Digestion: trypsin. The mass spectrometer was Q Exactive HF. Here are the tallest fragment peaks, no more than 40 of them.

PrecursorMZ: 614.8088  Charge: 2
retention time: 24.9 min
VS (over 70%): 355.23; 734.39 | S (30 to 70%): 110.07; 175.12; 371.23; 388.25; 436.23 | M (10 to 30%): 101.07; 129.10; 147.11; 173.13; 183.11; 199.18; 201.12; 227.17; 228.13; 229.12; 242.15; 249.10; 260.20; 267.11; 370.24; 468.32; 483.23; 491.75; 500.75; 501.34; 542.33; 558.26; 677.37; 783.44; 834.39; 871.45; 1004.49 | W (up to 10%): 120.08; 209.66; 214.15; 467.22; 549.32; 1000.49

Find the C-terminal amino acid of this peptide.
Arginine, R.

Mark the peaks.
101.07  imm Q
110.07  imm H
120.08  imm F
175.12  y1
201.12  a2
229.12  b2
436.23  y7++
491.75  y8-H2O++
500.75  y8++
558.26  y9++
677.37  y5
734.39  y6
871.45  y7
1000.49  y8

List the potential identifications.
* LDEHGQNFIR [very high]

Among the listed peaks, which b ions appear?
b2.

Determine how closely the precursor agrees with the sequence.
Calculated m/z 614.8071 implies an error of +2.8 ppm.

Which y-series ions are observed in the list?
y1, y5, y6, y7, y8 and y9.